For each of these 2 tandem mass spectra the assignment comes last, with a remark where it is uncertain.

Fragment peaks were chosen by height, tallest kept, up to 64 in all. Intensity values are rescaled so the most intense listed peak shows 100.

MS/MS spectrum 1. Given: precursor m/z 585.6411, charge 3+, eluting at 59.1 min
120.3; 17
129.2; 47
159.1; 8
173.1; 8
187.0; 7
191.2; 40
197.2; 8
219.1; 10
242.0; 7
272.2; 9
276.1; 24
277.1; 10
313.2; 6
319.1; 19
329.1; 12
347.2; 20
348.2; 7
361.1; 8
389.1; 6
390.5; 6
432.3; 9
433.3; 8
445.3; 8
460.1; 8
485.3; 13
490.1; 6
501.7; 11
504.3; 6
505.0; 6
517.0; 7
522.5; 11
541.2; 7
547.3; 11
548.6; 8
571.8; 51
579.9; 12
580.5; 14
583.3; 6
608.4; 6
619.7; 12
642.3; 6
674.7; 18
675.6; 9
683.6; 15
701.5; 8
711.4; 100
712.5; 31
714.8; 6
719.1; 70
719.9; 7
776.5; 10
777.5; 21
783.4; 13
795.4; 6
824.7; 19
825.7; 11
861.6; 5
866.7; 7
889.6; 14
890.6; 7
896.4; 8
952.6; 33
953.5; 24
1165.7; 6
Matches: {"(carb)-FKAEAYILTKEEGGR": "55%", "FK(carb)AEAYILTKEEGGR": "30%"}
Peak identities, assuming the first: 719.1 -> y13++; 191.2 -> b1; 319.1 -> b2; 120.3 -> F immonium; 683.6 -> y12++; 889.6 -> y8; 579.9 -> precursor-H2O+++; 547.3 -> y5; 501.7 -> y9++; 522.5 -> y14+++; 776.5 -> y7; 272.2 -> y3-NH3; 445.3 -> y8++; 866.7 -> b7; 890.6 -> y8 isotope; 1165.7 -> y10; 390.5 -> b3; 583.3 -> y10++

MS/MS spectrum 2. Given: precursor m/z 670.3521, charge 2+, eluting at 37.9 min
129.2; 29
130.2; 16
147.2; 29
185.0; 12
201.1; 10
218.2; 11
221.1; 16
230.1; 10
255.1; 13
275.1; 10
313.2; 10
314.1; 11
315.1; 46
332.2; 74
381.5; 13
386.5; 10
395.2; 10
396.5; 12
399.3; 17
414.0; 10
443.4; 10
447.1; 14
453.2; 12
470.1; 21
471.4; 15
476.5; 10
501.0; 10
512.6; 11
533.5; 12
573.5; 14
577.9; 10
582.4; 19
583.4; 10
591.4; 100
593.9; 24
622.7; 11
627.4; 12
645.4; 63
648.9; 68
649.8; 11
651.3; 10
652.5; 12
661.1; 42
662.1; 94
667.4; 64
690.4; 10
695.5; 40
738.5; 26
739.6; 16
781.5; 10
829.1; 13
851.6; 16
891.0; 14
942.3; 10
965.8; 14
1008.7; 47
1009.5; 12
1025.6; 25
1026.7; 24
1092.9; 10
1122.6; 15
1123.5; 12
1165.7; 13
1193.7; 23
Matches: {"(carb)-DRPAVLPTDGGAK": "55%"}
Peak identities: 591.4 -> y12++; 332.2 -> y4; 645.4 -> y7; 1008.7 -> b9; 315.1 -> b2; 661.1 -> precursor-H2O++; 695.5 -> b6; 129.2 -> y1-H2O; 147.2 -> y1; 1025.6 -> y11; 1193.7 -> b12; 582.4 -> b5; 1122.6 -> b11; 1165.7 -> a12; 1009.5 -> b9 isotope; 627.4 -> y7-H2O; 533.5 -> b10++; 1123.5 -> b11 isotope; 218.2 -> y2; 395.2 -> b3-NH3; 275.1 -> y3

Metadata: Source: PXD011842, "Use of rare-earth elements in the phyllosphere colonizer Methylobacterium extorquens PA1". Organism: Methylorubrum extorquens PA1. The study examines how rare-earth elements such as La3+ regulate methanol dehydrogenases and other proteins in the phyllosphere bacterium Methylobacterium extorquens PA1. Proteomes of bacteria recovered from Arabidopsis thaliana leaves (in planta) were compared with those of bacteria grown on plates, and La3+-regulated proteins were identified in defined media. Conditions of this sample: strain: PA1; material: bacterial cells. Proteins were digested with trypsin. Instrument: Orbitrap Fusion, HCD. The fragment scans are low resolution (about ±0.5 m/z).